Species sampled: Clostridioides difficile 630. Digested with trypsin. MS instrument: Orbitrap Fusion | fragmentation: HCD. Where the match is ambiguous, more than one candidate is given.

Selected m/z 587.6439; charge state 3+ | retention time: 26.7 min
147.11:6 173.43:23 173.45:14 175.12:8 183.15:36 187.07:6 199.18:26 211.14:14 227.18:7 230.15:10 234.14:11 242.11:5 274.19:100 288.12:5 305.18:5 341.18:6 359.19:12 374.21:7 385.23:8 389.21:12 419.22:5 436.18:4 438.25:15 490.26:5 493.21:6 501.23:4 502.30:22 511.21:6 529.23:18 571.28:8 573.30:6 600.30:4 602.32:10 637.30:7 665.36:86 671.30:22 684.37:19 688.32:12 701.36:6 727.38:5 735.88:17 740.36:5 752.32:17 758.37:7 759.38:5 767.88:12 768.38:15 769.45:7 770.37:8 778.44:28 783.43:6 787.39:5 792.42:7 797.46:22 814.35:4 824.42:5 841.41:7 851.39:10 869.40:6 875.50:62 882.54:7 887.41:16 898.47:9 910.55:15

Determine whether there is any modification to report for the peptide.
Yes, it bears oxidation on M11.

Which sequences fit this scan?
{"LLGDRELLVDM(ox)ANASK": 0.99}

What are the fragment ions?
147.11 -> y1, 234.14 -> y2, 305.18 -> y3, 419.22 -> y4, 490.26 -> y5, 637.30 -> y6, 752.32 -> y7, 851.39 -> y8, 767.88 -> y14++, 824.42 -> y15++, 227.18 -> b2, 684.37 -> b6, 797.46 -> b7, 910.55 -> b8, 573.30 -> y6-CH4SO, 688.32 -> y7-CH4SO, 787.39 -> y8-CH4SO, 735.88 -> y14-CH4SO++, 792.42 -> y15-CH4SO++, 199.18 -> a2, 769.45 -> a7, 882.54 -> a8, 768.38 -> y14++ isotope
Probably mixed in: TKEPGSTGEPLYLDVR/3 at m/z 587.97, with 175.12 -> y1, 230.15 -> b2, 274.19 -> y2, 359.19 -> b3, 389.21 -> y3, 502.30 -> y4, 600.30 -> b6, 665.36 -> y5, 758.37 -> b8, 778.44 -> y6, 875.50 -> y7, 887.41 -> b9